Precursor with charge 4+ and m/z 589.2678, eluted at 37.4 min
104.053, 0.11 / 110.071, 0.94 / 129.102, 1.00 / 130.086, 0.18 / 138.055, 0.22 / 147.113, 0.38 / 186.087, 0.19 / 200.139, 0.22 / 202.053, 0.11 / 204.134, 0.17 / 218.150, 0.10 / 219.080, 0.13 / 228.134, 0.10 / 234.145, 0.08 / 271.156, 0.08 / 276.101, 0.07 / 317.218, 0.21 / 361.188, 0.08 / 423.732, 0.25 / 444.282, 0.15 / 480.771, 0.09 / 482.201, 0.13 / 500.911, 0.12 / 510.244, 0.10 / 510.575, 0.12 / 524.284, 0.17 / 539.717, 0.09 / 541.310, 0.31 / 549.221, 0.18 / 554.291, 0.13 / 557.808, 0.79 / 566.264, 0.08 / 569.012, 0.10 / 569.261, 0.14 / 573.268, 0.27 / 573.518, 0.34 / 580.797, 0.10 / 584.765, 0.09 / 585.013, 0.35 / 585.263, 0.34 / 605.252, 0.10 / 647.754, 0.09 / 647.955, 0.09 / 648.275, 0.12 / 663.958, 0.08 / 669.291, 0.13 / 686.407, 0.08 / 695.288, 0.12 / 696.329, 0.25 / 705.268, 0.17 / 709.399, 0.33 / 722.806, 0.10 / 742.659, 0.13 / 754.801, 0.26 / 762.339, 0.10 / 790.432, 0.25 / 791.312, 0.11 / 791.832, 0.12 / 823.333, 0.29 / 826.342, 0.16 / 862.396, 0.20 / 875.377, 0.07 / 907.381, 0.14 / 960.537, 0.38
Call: KANINPAHVDSEDHMESNM[Oxidation]AK
Confidence: more likely than not, 75%
Lower-ranked matches: KANINPAHVDSEDHM[Oxidation]ESNMAK (less likely, 20%)
Observed mass: 2353.042 Da
Peaks accounted for for the leading candidate:
104.053, 0.11 <immonium M> / 110.071, 0.94 <immonium H> / 129.102, 1.00 <y1-H2O> / 130.086, 0.18 <y1-NH3> / 138.055, 0.22 <unknown> / 147.113, 0.38 <y1> / 186.087, 0.19 <internal-AN> / 200.139, 0.22 <b2> / 202.053, 0.11 <unknown> / 204.134, 0.17 <unknown> / 218.150, 0.10 <y2> / 219.080, 0.13 <unknown> / 228.134, 0.10 <internal-NI> / 234.145, 0.08 <unknown> / 271.156, 0.08 <b5++> / 276.101, 0.07 <unknown> / 317.218, 0.21 <unknown> / 361.188, 0.08 <unknown> / 423.732, 0.25 <b8++> / 444.282, 0.15 <unknown> / 480.771, 0.09 <unknown> / 482.201, 0.13 <y8++> / 500.911, 0.12 <unknown> / 510.244, 0.10 <b14+++> / 510.575, 0.12 <b14+++ isotope> / 524.284, 0.17 <b5-NH3> / 539.717, 0.09 <y9++> / 541.310, 0.31 <b5> / 549.221, 0.18 <y14+++> / 554.291, 0.13 <unknown> / 557.808, 0.79 <unknown> / 566.264, 0.08 <y5> / 569.012, 0.10 <unknown> / 569.261, 0.14 <unknown> / 573.268, 0.27 <parent-CH4SO++++> / 573.518, 0.34 <parent-CH4SO++++ isotope> / 580.797, 0.10 <unknown> / 584.765, 0.09 <parent-H2O++++> / 585.013, 0.35 <parent-NH3++++> / 585.263, 0.34 <parent-NH3++++ isotope> / 605.252, 0.10 <y16+++> / 647.754, 0.09 <y11++> / 647.955, 0.09 <unknown> / 648.275, 0.12 <unknown> / 663.958, 0.08 <b18+++> / 669.291, 0.13 <unknown> / 686.407, 0.08 <unknown> / 695.288, 0.12 <unknown> / 696.329, 0.25 <b13++> / 705.268, 0.17 <y12++> / 709.399, 0.33 <b7> / 722.806, 0.10 <y13-CH4SO++> / 742.659, 0.13 <y20+++> / 754.801, 0.26 <y13++> / 762.339, 0.10 <y7-CH4SO> / 790.432, 0.25 <unknown> / 791.312, 0.11 <unknown> / 791.832, 0.12 <unknown> / 823.333, 0.29 <y14++> / 826.342, 0.16 <y7> / 862.396, 0.20 <unknown> / 875.377, 0.07 <y16-CH4SO++> / 907.381, 0.14 <y16++> / 960.537, 0.38 <unknown>
Probable co-eluting peptide: AM[Oxidation]GITKEDIGK (2+), giving y2 204.134 | b2 219.080 | b3 276.101 | y3 317.218 | y7 790.432 | b8 862.396 | y9 960.537

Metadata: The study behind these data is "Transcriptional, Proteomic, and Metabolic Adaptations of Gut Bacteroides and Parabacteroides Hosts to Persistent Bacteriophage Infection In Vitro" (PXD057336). Digest: trypsin. Fragmentation: HCD; instrument: Orbitrap Exploris 480.